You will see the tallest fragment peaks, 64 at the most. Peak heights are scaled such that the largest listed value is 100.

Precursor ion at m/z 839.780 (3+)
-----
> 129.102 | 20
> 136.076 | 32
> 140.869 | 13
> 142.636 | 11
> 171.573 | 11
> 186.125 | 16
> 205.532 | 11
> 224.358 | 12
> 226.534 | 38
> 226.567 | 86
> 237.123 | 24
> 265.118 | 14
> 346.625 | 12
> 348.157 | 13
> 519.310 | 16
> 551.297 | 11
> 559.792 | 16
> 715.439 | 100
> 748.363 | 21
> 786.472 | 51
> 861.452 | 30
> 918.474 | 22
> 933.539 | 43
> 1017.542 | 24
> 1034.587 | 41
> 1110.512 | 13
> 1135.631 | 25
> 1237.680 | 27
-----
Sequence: TDGKFAQLGVTYTTTFAPVTVTAK, probability 90%
Calculated monoisotopic mass: 2516.3163 Da
Backbone bonds with an ion: 11 of 23
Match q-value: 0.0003
Observed mass: 2516.318 Da
Order not fixed by the main ion series: T1-Q7, Y12-T13, P18-V19, T20-K24
Fragment ions:
519.310,y5
715.439,y7
786.472,y8
933.539,y9
1034.587,y10
1135.631,y11
748.363,b7
861.452,b8
918.474,b9
1017.542,b10
559.792,b11++
129.102,y1-H2O
186.125,internal GK
237.123,internal TY-CO
265.118,internal TY
136.076,imm Y

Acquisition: The sample was sourced from Fervidobacterium gondwanense DSM 13020. The sample: strain: DSM 13020; genome: CP126501. Cleavage enzyme: trypsin. Spectra were acquired on Orbitrap Exploris 480.